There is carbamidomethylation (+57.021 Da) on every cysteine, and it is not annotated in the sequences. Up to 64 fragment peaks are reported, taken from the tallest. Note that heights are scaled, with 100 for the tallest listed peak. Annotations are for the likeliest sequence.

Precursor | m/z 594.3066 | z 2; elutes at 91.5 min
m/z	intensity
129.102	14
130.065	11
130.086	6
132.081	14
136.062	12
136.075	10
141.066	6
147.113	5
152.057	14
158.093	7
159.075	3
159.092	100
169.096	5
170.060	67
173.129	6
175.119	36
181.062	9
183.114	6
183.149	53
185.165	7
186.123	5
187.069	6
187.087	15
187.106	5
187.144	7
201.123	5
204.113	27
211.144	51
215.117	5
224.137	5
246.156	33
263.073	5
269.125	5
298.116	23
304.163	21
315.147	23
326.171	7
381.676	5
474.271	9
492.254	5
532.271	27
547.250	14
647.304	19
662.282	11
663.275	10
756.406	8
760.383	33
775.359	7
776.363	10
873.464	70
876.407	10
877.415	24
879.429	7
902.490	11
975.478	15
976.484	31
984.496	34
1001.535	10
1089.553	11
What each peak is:
- 175.119: y1+ +R
- 304.163: y2+ +E
- 532.271: y4+ +VE
- 647.304: y5+ +D
- 760.383: y6+ +L
- 873.464: y7+ +L
- 1001.535: y8+ +Q
- 315.147: b2+ +WQ
- 158.093: y1-NH3+
- 984.496: y8-NH3+
- 492.254: y8-H2O++
- 298.116: b2-NH3+
- 159.092: W immonium
Match: WQLLDVEER [confident]
Chemical formula: C53H82N14O17 | Calculated mass: 1186.5982 Da | Error: +0.3 ppm | Bond coverage: 7 of 8 | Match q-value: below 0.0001 | Precursor neutral mass: 1186.599 Da | Order not fixed by the main ion series: V6-E7

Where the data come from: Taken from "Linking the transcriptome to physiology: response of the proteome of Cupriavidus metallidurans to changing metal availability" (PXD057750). This sample is of Cupriavidus metallidurans CH34 origin. Ultrasonication, ultracentrifugation into soluble and membrane fractions, SP3 digestion with trypsin/Lys-C, C18 cleanup; 180 min nanoLC gradient, Orbitrap Exploris 480 with FAIMS, label-free. Conditions of this sample: medium: Tris-buffered mineral salt medium with sodium gluconate. The peptides result from digestion with trypsin. The instrument in this experiment was Orbitrap Exploris 480; ions were fragmented by HCD.